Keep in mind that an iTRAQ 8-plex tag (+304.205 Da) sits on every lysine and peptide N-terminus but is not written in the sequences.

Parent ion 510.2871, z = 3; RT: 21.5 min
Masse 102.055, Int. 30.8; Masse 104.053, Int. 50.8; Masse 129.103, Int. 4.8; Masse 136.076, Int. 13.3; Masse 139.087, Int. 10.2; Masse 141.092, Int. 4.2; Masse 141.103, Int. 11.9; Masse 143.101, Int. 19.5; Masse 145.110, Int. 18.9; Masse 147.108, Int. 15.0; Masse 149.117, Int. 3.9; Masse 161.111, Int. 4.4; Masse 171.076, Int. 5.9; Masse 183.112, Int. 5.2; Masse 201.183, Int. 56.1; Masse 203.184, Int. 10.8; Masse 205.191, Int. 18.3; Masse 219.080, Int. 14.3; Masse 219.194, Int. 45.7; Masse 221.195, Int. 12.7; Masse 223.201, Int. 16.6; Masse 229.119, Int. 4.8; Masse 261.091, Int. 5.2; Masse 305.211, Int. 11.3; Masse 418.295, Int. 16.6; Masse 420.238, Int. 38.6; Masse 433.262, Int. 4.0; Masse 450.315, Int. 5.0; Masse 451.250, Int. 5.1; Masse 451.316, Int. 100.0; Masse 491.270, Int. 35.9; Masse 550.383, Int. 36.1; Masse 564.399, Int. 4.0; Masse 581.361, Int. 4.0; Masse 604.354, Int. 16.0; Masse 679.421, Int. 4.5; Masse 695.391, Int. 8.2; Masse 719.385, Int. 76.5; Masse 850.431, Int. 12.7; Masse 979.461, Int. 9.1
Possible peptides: {"DALDMEVK": "99%"}
Mods: only the fixed ones; Elemental formula: C52[13C]14H113N15[15N]2O21S; Monoisotopic mass: 1527.8428 Da; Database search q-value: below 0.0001; Observed mass: 1527.839 Da; Order not shown by the fragments: none
What each peak is:
102.055 immonium E
104.053 immonium M
229.119 int LD
261.091 int ME
305.211 cleaved tag
420.238 b1
451.316 y1
491.270 b2
550.383 y2
604.354 b3
679.421 y3
719.385 b4
850.431 b5
979.461 b6

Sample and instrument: Derived from Acanthochromis polyacanthus. Recorded for this sample: material: whole brain; time: juvenile, 5 weeks old; extract: protein, tryptic peptides, SCX fractionated; mixed channels: control and elevated CO2 (short-term, long-term, inter-generational) for sensitive and tolerant parental phenotypes. Enzyme: trypsin. Source instrument: Q Exactive HF.